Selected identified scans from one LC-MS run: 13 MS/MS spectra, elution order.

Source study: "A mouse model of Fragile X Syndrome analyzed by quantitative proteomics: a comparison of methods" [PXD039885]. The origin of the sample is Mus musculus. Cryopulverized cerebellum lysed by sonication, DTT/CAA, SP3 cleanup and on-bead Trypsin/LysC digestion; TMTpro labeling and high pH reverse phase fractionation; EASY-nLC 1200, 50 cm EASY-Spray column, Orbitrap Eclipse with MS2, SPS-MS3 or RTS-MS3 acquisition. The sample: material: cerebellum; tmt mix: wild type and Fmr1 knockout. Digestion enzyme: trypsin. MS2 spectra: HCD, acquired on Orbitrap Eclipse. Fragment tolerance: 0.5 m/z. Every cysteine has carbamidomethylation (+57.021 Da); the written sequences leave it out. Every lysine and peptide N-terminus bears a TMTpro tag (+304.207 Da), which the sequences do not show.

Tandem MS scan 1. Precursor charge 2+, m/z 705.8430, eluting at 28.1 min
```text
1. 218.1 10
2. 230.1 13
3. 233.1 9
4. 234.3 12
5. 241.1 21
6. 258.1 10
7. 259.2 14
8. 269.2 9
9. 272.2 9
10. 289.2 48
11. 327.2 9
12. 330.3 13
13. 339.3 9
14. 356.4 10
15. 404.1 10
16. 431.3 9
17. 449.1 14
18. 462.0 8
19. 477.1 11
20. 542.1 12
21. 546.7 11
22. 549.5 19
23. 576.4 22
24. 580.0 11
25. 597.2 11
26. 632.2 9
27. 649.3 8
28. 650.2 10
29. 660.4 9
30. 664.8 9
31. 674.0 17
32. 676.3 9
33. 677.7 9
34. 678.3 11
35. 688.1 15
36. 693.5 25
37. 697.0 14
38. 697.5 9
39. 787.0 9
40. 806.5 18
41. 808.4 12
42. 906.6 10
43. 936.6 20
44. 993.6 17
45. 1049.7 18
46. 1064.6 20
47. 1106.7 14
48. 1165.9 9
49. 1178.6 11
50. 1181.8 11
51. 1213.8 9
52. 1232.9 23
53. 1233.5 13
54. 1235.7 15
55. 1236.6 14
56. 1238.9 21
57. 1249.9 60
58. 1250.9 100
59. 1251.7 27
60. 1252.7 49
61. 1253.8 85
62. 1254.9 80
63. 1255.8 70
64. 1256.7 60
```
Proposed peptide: GGGTEEASEGGR
Posterior probability: 0.90
Protein: Gamma-taxilin (Txlng, Q8BHN1)
Peak annotations: 289.2 is y3 | 576.4 is y6 | 1049.7 is y11 | 993.6 is b8 | 697.0 is parent-18^2+ | 906.6 is b7 | 272.2 is y3-17

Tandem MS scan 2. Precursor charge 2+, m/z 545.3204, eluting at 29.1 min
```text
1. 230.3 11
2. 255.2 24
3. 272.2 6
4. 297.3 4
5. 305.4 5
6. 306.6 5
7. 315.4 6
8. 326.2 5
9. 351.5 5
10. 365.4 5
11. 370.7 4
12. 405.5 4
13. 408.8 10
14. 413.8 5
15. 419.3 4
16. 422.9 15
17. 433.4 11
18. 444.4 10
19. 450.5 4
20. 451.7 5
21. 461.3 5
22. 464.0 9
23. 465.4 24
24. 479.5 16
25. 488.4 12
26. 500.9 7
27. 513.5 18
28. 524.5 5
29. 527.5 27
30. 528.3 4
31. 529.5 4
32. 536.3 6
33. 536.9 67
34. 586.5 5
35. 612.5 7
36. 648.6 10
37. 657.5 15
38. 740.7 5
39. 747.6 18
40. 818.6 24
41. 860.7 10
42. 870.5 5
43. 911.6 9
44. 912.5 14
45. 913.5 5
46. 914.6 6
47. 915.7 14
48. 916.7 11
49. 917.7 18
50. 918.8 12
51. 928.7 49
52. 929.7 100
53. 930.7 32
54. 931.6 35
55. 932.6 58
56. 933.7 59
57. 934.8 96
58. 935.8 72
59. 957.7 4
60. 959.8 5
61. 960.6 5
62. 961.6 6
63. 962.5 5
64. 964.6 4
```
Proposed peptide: QAGSVAPR
Posterior probability: 0.90
Peak annotations: 255.2 is y2-17 | 818.6 is b6 | 747.6 is b5 | 657.5 is y7 | 915.7 is b7 | 433.4 is b1 | 648.6 is b4 | 272.2 is y2 | 586.5 is y6 | 405.5 is a1

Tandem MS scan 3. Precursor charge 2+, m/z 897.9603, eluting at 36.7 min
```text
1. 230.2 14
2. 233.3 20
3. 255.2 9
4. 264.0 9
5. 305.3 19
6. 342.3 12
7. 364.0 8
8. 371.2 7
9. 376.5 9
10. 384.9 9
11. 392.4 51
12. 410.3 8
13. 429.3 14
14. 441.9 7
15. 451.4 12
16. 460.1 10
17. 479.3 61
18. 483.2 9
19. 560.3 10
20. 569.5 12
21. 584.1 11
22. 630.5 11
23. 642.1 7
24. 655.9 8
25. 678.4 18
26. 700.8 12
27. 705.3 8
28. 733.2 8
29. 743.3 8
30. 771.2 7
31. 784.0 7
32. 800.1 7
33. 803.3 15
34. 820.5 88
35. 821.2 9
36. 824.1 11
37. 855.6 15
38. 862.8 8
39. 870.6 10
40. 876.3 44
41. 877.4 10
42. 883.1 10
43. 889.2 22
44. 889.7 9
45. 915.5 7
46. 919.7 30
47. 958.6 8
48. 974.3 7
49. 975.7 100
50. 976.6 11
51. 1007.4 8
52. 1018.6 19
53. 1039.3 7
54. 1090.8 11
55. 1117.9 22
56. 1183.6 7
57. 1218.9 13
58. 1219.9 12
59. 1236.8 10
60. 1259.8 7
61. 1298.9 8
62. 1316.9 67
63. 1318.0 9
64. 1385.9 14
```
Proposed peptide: SSPEDVVVTNSSNR
Posterior probability: 0.99
Protein: Ankyrin-2 (Ank2, Q8C8R3)
Peak annotations: 975.7 is y9 | 820.5 is b5 | 1316.9 is y12 | 479.3 is b2 | 392.4 is b1 | 876.3 is y8 | 919.7 is b6 | 889.2 is parent-18^2+ | 1117.9 is b8 | 1018.6 is b7 | 678.4 is y6 | 1385.9 is y13-18 | 1218.9 is b9 | 451.4 is a2 | 1090.8 is y10 | 976.6 is y9 isotope | 877.4 is y8 isotope | 376.5 is y3 | 1318.0 is y12 isotope | 1298.9 is y12-18 | 958.6 is y9-17

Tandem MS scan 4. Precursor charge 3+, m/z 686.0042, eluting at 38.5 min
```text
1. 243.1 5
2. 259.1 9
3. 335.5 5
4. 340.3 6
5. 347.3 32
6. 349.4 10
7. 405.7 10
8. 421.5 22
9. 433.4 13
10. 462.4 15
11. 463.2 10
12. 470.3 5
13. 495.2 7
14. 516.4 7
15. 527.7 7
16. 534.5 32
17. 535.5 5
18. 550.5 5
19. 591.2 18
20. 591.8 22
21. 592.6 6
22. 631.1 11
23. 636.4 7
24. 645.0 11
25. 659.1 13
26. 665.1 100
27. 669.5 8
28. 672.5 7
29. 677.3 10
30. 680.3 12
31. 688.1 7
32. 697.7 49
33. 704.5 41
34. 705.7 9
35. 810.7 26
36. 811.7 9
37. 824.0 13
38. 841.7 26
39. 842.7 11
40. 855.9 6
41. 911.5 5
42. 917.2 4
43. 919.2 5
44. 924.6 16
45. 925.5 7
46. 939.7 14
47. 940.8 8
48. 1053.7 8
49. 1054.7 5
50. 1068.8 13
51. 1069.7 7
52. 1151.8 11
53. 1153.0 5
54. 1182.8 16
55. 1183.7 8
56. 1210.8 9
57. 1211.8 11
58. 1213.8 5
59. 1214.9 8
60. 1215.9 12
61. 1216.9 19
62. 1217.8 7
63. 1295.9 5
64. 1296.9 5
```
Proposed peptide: QTYLEEM[+15.9949]HLEDATR
Posterior probability: 0.99
Protein: Rho guanine nucleotide exchange factor 33 (Arhgef33, Q8BW86)
Peak annotations: 697.7 is b3 | 704.5 is y6 | 534.5 is b2 | 347.3 is y3 | 810.7 is b4 | 841.7 is y7 | 421.5 is y7^2+ | 462.4 is y4 | 939.7 is b5 | 1068.8 is b6 | 433.4 is b1 | 1215.9 is b7 | 842.7 is y7 isotope | 349.4 is b3^2+ | 677.3 is b8^2+ | 705.7 is y6 isotope | 811.7 is b4 isotope | 669.5 is a3 | 940.8 is b5 isotope | 1069.7 is b6 isotope | 516.4 is b2-18 | 495.2 is y8^2+ | 855.9 is b11^2+ | 535.5 is b2 isotope | 550.5 is y9-18^2+

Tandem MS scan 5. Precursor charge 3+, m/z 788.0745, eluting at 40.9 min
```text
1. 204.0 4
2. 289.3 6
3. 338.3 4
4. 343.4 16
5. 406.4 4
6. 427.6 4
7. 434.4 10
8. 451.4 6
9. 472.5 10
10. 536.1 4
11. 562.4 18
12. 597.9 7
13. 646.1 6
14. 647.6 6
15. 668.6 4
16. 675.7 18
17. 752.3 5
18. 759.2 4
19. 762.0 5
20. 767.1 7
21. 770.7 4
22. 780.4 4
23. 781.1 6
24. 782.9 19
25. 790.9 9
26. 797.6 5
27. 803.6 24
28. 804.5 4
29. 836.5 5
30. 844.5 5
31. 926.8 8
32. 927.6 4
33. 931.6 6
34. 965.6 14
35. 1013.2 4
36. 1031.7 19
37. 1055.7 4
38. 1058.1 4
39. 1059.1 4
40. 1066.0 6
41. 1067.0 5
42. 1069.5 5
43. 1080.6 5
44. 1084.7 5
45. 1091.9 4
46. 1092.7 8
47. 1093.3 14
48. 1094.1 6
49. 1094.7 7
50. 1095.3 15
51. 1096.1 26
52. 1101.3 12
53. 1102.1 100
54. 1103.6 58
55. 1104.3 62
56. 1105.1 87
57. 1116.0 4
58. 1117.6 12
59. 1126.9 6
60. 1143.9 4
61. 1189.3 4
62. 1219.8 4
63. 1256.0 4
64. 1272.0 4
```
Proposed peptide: EQLQQCQAEEEAGLLRR
Posterior probability: 0.99
Protein: Serine/threonine-protein kinase TAO2 (Taok2, Q6ZQ29)
Peak annotations: 803.6 is b4 | 562.4 is b2 | 343.4 is y6^2+ | 434.4 is b1 | 472.5 is y8^2+ | 1094.7 is b16^2+ | 931.6 is b5 | 646.1 is b8^2+ | 797.6 is y7-17 | 844.5 is y14^2+ | 406.4 is a1 | 1219.8 is b7 | 804.5 is b4 isotope | 780.4 is y13^2+ | 1143.9 is y10

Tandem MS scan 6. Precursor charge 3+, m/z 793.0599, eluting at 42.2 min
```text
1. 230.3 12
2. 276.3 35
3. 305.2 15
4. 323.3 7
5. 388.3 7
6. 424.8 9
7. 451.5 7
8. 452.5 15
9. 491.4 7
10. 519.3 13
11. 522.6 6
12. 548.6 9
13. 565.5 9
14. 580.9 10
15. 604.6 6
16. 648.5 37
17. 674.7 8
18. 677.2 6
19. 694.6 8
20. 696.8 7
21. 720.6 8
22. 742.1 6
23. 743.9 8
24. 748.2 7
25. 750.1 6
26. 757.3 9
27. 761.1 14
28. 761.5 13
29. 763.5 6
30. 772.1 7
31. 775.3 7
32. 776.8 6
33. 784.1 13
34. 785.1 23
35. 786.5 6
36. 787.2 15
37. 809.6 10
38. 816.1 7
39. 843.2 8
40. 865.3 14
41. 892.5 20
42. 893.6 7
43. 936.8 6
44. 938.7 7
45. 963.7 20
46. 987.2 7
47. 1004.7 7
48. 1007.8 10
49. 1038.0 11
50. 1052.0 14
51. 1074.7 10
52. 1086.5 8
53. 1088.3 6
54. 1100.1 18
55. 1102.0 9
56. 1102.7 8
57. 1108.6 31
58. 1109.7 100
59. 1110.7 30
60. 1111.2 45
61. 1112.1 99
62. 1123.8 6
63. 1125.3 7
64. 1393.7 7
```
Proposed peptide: FLEDEKDEDENETR
Posterior probability: 0.99
Protein: Leucine-rich repeat-containing protein 1 (Lrrc1, Q80VQ1)
Peak annotations: 648.5 is y5 | 276.3 is y2 | 785.1 is y10^2+ | 963.7 is y13^2+ | 892.5 is y7 | 452.5 is b1 | 787.2 is parent-18^3+ | 519.3 is y4 | 809.6 is b4 | 1102.0 is b13^2+ | 565.5 is b2 | 743.9 is b7^2+ | 694.6 is b3 | 720.6 is y9^2+ | 938.7 is b5 | 388.3 is y3-17 | 987.2 is b11^2+ | 893.6 is y7 isotope | 763.5 is y6

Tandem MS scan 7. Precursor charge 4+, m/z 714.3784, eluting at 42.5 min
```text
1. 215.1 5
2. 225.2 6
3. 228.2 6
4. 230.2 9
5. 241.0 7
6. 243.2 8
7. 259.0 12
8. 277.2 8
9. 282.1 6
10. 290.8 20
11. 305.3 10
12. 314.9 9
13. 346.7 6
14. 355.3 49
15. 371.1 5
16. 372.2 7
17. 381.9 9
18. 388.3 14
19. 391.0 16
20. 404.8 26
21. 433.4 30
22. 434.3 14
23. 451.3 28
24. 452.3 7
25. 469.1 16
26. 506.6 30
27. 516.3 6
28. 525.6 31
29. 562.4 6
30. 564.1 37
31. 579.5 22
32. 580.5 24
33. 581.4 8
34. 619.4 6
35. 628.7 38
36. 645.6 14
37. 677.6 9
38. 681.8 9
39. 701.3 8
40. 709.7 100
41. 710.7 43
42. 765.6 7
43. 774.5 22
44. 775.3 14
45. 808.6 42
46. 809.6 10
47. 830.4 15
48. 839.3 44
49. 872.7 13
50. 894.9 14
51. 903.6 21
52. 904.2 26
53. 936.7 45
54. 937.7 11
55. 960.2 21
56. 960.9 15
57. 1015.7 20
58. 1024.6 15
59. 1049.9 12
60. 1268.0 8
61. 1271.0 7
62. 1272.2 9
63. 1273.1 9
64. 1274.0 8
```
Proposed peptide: QM[+15.9949]EVQLEEEYEDKQK
Posterior probability: 0.99
Protein: Unconventional myosin-XVIIIa (Myo18a, Q9JMH9)
Peak annotations: 709.7 is b3 | 355.3 is b3^2+ | 936.7 is b5 | 839.3 is y8^2+ | 710.7 is b3 isotope | 808.6 is b4 | 628.7 is y5^2+ | 564.1 is y4^2+ | 525.6 is b6^2+ | 506.6 is y3^2+ | 433.4 is b1 | 451.3 is y1 | 580.5 is b2 | 774.5 is y7^2+ | 579.5 is y2 | 903.6 is y9^2+ | 960.2 is y10^2+ | 469.1 is b5^2+ | 645.6 is b8-18^2+ | 937.7 is b5 isotope | 809.6 is b4 isotope | 581.4 is b2 isotope | 765.6 is y7-18^2+ | 452.3 is y1 isotope

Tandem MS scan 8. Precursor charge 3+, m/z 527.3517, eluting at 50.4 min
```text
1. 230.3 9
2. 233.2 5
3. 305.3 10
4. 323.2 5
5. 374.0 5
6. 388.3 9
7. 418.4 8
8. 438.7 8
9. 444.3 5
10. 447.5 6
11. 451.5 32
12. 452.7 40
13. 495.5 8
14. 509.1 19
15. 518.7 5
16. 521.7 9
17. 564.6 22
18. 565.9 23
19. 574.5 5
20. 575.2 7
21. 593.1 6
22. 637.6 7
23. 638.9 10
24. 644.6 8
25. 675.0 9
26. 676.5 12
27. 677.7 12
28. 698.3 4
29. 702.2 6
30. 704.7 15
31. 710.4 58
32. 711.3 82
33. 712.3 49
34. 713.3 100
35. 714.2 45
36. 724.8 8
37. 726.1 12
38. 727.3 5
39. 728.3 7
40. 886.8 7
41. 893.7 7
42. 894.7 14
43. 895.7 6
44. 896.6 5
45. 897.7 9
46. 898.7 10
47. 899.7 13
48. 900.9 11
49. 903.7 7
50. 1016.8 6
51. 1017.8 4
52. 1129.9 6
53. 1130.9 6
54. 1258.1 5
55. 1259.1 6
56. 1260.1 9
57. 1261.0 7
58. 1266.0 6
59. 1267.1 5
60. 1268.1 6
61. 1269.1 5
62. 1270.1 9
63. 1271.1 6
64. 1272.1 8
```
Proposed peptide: RLSLELLK
Posterior probability: 0.90
Protein: Serine/threonine-protein kinase mTOR (Mtor, Q9JLN9)
Peak annotations: 452.7 is b5^2+ | 451.5 is y1 | 564.6 is y2 | 509.1 is b6^2+ | 677.7 is y3 | 521.7 is parent-18^3+ | 644.6 is b3-17 | 903.7 is b5 | 1129.9 is b7 | 1016.8 is b6 | 574.5 is b2 | 1017.8 is b6 isotope

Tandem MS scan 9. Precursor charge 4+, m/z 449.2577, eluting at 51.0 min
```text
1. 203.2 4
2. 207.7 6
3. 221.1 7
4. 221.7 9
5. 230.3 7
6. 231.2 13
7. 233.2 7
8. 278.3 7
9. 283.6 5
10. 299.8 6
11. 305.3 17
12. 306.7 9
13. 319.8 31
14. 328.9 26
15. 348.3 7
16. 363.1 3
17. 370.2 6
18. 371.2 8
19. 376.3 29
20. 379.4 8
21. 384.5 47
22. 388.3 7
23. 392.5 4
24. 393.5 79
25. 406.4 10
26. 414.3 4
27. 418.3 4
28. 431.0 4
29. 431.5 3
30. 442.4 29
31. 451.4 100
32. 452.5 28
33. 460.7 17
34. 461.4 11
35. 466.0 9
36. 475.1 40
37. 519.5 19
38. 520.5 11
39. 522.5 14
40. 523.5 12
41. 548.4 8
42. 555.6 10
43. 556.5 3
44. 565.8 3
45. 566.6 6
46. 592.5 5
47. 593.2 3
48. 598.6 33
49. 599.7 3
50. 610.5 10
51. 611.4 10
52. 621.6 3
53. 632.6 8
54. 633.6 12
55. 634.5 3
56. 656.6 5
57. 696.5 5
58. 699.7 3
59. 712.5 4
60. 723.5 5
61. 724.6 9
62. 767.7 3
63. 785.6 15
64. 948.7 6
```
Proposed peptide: HLTEYFTFK
Posterior probability: 0.99
Peak annotations: 451.4 is y1 | 393.5 is b4^2+ | 384.5 is b4-18^2+ | 475.1 is b5^2+ | 598.6 is y2 | 442.4 is b1 | 452.5 is y1 isotope | 328.9 is b3^2+ | 785.6 is b4 | 555.6 is b2 | 611.4 is y7-18^2+ | 221.7 is b1^2+ | 466.0 is b5-18^2+ | 548.4 is b6^2+ | 948.7 is b5 | 656.6 is b3 | 414.3 is a1 | 599.7 is y2 isotope | 699.7 is y3 | 556.5 is b2 isotope

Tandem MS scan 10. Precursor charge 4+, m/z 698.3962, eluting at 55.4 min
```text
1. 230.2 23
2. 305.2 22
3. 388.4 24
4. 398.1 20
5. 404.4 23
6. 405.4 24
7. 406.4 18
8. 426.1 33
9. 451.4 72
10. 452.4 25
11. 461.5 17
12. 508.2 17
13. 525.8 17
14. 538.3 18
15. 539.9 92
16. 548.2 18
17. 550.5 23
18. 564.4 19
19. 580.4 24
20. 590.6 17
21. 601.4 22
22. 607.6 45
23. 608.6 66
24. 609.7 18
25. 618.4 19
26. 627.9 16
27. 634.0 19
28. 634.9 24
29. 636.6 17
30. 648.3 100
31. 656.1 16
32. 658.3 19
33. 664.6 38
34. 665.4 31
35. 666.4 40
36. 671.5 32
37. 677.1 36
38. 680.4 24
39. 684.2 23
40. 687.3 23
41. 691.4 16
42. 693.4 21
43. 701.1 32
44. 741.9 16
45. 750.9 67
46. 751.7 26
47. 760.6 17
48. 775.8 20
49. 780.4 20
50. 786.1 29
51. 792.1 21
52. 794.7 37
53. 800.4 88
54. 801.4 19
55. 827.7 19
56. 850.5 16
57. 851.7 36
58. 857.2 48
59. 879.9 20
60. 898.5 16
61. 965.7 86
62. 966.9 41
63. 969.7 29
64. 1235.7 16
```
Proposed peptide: TAMWGNLLVTADNSKEK
Posterior probability: 0.99
Protein: Sodium-driven chloride bicarbonate exchanger (Slc4a10, Q5DTL9)
Peak annotations: 800.4 is y9^2+ | 965.7 is b6 | 451.4 is y1 | 750.9 is y8^2+ | 608.6 is b3 | 857.2 is y10^2+ | 607.6 is y5^2+ | 966.9 is b6 isotope | 794.7 is b4 | 851.7 is b5 | 665.4 is y6^2+ | 452.4 is y1 isotope | 550.5 is y4^2+ | 609.7 is b3 isotope | 590.6 is b3-18

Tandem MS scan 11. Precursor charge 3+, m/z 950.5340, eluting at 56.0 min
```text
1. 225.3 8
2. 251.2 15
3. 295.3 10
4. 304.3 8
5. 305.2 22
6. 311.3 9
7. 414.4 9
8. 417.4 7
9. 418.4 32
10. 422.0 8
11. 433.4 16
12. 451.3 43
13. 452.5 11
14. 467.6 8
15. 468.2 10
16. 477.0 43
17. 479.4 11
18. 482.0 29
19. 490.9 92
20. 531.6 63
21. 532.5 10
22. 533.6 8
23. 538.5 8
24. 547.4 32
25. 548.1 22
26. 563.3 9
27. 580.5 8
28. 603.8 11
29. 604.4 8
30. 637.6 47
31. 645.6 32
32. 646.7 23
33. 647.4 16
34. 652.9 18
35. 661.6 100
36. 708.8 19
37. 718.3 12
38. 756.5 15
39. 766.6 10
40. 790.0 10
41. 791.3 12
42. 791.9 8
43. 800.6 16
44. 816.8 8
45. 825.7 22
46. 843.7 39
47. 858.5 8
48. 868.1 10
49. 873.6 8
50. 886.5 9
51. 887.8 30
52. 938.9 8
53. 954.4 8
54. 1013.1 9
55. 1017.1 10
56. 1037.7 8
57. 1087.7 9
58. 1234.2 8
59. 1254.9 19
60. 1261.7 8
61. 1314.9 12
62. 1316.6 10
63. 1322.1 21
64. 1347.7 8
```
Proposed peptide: ILPQSHLIDLPGSSLSSYGEK
Posterior probability: 0.99
Protein: Kelch repeat and BTB domain-containing protein 3 (Kbtbd3, Q8BHI4)
Peak annotations: 661.6 is b9^2+ | 490.9 is b6^2+ | 531.6 is b2 | 637.6 is y3 | 451.3 is y1 | 843.7 is b5 | 547.4 is b7^2+ | 418.4 is b1 | 887.8 is y5 | 825.7 is b5-18 | 1322.1 is b9 | 708.8 is y11^2+ | 800.6 is y4 | 433.4 is y1-18 | 718.3 is b10^2+ | 452.5 is y1 isotope | 766.6 is b11^2+ | 532.5 is b2 isotope | 1087.7 is y7 | 938.9 is b15^2+ | 580.5 is y2 | 1261.7 is y9

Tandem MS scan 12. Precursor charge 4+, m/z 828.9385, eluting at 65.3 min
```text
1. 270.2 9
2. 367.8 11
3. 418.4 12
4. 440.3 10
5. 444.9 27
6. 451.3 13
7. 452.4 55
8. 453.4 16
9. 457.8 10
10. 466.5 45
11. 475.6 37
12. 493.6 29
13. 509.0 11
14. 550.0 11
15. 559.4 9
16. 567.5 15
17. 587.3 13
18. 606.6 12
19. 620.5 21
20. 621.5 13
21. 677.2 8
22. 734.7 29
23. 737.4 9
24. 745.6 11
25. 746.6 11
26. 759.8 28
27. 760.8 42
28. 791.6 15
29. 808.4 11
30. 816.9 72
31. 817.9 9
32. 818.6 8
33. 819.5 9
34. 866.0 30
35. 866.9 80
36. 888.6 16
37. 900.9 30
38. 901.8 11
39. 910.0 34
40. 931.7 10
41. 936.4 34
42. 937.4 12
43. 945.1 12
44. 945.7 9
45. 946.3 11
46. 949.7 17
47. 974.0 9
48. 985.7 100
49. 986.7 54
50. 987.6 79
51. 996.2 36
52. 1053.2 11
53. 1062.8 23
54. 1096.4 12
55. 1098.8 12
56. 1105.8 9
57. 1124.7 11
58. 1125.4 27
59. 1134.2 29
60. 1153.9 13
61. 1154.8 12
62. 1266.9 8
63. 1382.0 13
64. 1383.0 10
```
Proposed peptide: FPGQNTLPGDGLFPLNNQLPPPSSTFPR
Posterior probability: 0.90
Protein: Disks large-associated protein 4 (Dlgap4, B1AZP2)
Peak annotations: 985.7 is y9 | 452.4 is b1 | 986.7 is y9 isotope | 475.6 is b6^2+ | 734.7 is b4 | 493.6 is y9^2+ | 444.9 is y8^2+ | 1062.8 is b7 | 949.7 is b6 | 453.4 is b1 isotope | 888.6 is y8 | 791.6 is y7 | 1098.8 is y10 | 606.6 is b3 | 550.0 is y10^2+ | 931.7 is b6-18

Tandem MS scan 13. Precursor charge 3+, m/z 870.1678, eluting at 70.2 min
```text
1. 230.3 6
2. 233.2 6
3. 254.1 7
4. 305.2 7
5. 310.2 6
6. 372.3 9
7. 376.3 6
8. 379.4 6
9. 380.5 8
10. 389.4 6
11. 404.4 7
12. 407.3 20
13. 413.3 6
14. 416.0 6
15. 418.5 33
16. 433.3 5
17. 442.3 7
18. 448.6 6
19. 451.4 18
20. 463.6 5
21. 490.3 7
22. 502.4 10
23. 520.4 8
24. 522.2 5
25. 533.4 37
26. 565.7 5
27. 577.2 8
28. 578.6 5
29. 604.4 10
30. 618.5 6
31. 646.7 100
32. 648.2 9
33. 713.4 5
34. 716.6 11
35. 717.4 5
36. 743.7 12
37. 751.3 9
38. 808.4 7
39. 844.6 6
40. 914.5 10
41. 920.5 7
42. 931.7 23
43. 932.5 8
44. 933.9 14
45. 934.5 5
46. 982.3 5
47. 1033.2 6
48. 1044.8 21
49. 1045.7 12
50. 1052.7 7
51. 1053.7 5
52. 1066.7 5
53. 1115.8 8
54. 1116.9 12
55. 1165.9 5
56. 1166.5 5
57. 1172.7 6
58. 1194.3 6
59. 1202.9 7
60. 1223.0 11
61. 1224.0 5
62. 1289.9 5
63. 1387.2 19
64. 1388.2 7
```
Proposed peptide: VELPPPDLGPSSALSQTLTLLR
Posterior probability: 0.99
Protein: Conserved oligomeric Golgi complex subunit 6 (Cog6, Q8R3I3)
Peak annotations: 646.7 is b3 | 533.4 is b2 | 931.7 is y8 | 1044.8 is y9 | 933.9 is y18^2+ | 1045.7 is y9 isotope | 743.7 is b4 | 1223.0 is b9 | 716.6 is y6 | 502.4 is y4 | 914.5 is y8-17 | 372.3 is b4^2+ | 1115.8 is y10 | 1202.9 is y11 | 404.4 is b1 | 1052.7 is b7 | 618.5 is a3 | 844.6 is y7 | 1289.9 is y12 | 717.4 is y6 isotope | 1165.9 is b8 | 982.3 is y19^2+ | 1053.7 is b7 isotope | 1224.0 is b9 isotope